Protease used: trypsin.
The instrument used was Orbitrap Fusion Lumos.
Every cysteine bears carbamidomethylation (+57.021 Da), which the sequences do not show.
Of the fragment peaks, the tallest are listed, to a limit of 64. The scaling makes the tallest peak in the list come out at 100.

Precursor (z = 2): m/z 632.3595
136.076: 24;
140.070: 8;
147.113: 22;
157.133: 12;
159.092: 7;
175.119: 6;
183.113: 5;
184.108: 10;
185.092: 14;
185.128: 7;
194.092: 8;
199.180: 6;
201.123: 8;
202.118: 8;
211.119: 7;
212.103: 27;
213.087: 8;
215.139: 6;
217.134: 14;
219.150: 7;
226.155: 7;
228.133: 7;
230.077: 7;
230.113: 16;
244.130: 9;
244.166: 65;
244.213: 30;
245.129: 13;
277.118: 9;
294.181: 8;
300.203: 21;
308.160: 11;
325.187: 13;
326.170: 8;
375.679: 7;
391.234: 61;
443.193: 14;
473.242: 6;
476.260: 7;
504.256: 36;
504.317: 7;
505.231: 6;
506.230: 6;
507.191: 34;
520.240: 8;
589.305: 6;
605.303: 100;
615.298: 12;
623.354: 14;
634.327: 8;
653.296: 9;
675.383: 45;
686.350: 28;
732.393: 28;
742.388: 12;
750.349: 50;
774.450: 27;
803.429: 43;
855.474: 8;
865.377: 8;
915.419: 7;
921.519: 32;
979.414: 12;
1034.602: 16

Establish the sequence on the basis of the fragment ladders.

The precursor, m/z 632.3595 with charge state 2+, has neutral mass 1262.704 Da.

We read the y series from the C-terminus, starting from water plus a proton (19.018):
y1 147.113: +128.095 = K
y2 294.181: +147.068 = F
y3 391.234: +97.053 = P
y4 504.317: +113.083 = L/I
y6 675.383: +171.066 = a gap that may be G + N (this step gives no order)
y7 774.450: +99.067 = V
y8 921.519: +147.069 = F
y9 1034.602: +113.083 = L/I
Delta mass, final y ion to intact peptide (MH+): 229.11 = a gap that may be Q + T (this step gives no order)

Sequence with mass gaps: [gap 229.11]LFV[gap 171.066]LPFK. I and L are not distinguished.

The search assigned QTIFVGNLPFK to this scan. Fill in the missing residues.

Gap 229.11 -> QT (229.106)
Gap 171.066 -> GN (171.064)
Calculated mass 1262.702 Da; observed 1262.704 Da.

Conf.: 99%
Annotated peaks:
391.234 → y3
675.383 → y6
921.519 → y8
212.103 → b2-H2O
774.450 → y7
147.113 → y1
230.113 → b2
1034.602 → y9
623.354 → precursor-H2O++
325.187 → b3-H2O
742.388 → b7-H2O
855.474 → b8-H2O
213.087 → b2-NH3
202.118 → a2
326.170 → b3-NH3
294.181 → y2
504.317 → y4
473.242 → b4-NH3
Further peaks fit a co-eluting peptide: KDFELVAINDPFM[+15.9949]DPK [z=3] - b2 244.130, y2 244.166, y4 506.230, b4 520.240, y5 653.296, b6 732.393, y6 750.349, b7 803.429, y7 865.377, y8 979.414